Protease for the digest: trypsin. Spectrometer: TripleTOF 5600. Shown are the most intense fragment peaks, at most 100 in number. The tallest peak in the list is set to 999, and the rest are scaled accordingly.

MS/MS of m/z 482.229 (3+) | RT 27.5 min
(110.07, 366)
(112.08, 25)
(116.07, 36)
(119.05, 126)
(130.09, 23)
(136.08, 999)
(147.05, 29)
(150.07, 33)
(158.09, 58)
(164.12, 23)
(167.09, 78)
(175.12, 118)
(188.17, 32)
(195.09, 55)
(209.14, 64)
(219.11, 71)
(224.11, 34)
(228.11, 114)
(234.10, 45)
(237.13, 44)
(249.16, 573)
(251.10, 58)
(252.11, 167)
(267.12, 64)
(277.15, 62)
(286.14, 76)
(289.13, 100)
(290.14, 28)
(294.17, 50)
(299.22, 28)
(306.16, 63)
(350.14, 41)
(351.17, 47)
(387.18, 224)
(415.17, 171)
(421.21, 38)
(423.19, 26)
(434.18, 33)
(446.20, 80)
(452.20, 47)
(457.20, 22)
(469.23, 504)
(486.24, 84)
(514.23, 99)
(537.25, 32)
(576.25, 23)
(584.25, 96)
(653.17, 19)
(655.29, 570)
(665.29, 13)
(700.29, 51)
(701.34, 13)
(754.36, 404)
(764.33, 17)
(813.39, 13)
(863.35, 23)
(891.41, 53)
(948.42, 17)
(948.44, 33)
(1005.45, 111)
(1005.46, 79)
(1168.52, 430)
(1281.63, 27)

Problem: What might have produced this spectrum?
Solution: YIYGGHVADYMR [0.99]

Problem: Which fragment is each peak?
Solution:
110.07 → imm(H)
136.08 → imm(Y)
158.09 → y1-NH3
167.09 → GH-CO internal
175.12 → y1
195.09 → GH internal
209.14 → HV-CO internal
237.13 → HV internal
249.16 → a2
277.15 → b2
289.13 → y2-NH3
306.16 → y2
415.17 → YGGH internal
446.20 → y7 2+
452.20 → y3-NH3
469.23 → y3
576.25 → y10-NH3 2+
584.25 → y4
655.29 → y5
754.36 → y6
891.41 → y7
948.44 → y8
1005.46 → y9
1168.52 → y10
1281.63 → y11

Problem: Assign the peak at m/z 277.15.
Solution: m/z 277.15: b2, the first 2 residues (YI), charge 1+.

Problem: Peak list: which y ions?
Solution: y1, y2, y3, y4, y5, y6, y7, y8, y9, y10 and y11.

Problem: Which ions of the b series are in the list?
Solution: b2.

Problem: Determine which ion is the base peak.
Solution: m/z: 136.08 | Ion: imm(Y) | Description: the immonium ion of tyrosine